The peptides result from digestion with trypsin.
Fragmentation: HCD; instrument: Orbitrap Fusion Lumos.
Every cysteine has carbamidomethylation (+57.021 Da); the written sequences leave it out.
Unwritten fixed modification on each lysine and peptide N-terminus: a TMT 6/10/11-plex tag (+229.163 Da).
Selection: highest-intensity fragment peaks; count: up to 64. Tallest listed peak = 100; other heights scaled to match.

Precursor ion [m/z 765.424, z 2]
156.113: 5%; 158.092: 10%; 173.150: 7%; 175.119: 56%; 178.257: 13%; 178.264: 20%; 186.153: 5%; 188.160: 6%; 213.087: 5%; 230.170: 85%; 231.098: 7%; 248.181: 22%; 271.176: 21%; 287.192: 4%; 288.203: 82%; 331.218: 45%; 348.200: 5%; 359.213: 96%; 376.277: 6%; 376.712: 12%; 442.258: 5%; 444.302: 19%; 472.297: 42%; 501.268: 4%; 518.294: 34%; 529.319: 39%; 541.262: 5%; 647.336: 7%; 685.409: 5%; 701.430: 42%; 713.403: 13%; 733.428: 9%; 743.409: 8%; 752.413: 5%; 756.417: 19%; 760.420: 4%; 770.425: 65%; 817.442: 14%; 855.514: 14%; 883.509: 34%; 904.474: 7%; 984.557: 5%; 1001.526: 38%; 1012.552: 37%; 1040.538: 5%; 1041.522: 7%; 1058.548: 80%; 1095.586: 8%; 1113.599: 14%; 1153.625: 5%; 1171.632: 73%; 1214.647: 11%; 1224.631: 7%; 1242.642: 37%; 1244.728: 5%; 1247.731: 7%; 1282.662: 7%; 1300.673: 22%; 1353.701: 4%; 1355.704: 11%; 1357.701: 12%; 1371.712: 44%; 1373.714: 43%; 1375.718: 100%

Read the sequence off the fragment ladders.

The precursor sits at m/z 765.424 with charge 2+, so the neutral mass is 1528.833 Da.

We read the y series from the C-terminus, starting from water plus a proton (19.018):
y1 175.119: +156.101 = R
y2 288.203: +113.084 = L/I
y4 518.294: +230.091 = a gap that may be E + T, or M + V (this step gives no order)
y5 647.336: +129.042 = E
y6 760.420: +113.084 = L/I
y7 817.442: +57.022 = G
y8 904.474: +87.032 = S
y9 1001.526: +97.052 = P
y10 1058.548: +57.022 = G
y11 1171.632: +113.084 = L/I
From the final y ion to the whole peptide (MH+): 358.21 = E with the terminal +229.16

b ions, from the N-terminus, starting at a proton (1.007):
b1 359.213: +358.206 = E with the terminal +229.16
b2 472.297: +113.084 = L/I
b3 529.319: +57.022 = G
b5 713.403: +184.084 = a gap that may be P + S (this step gives no order)
b6 770.425: +57.022 = G
b7 883.509: +113.084 = L/I
b8 1012.552: +129.043 = E
b9 1113.599: +101.047 = T
b10 1242.642: +129.043 = E
Delta (MH+ - H2O - last b): 269.19 = a gap that may be L/I + R (this step gives no order)

The peptide comes out as ELGPSGIETELR, calculated mass 1528.830 Da. The ladders do not distinguish L from I.

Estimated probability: 0.99
Assignments: 158.09: y(1)-NH3, 175.12: y(1), 213.09: internal-ET-H2O, 230.17: intact tag, 231.10: internal-ET, 271.18: y(2)-NH3, 288.20: y(2), 331.22: a(1), 359.21: b(1), 444.30: a(2), 472.30: b(2), 501.27: y(9)²⁺, 518.29: y(4), 529.32: b(3), 647.34: y(5), 685.41: a(5), 713.40: b(5), 752.41: b(6)-H2O, 756.42: p-H2O²⁺, 760.42: y(6), 770.43: b(6), 817.44: y(7), 855.51: a(7), 883.51: b(7), 904.47: y(8), 984.56: a(8), 1001.53: y(9), 1012.55: b(8), 1040.54: y(10)-H2O, 1041.52: y(10)-NH3, 1058.55: y(10), 1095.59: b(9)-H2O, 1113.60: b(9), 1153.63: y(11)-H2O, 1171.63: y(11), 1214.65: a(10), 1224.63: b(10)-H2O, 1242.64: b(10)